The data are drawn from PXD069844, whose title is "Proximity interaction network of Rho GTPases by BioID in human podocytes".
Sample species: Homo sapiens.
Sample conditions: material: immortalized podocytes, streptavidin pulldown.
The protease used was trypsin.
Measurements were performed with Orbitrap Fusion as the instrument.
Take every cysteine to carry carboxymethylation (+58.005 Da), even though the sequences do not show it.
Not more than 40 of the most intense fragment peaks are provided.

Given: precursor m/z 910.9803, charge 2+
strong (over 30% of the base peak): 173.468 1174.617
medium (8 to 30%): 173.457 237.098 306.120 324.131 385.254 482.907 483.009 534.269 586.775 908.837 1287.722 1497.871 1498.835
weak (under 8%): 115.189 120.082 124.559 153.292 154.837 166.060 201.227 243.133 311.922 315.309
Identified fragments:
  385.254 y3
  1174.617 y10
  166.060 b1
  237.098 b2
  324.131 b3
  534.269 b5
  306.120 b3-H2O
  120.082 immonium F
Interpretation: (fo)-HASPILPITEFSDIPR
P(correct): 0.35
Precursor neutral mass: 1819.946 Da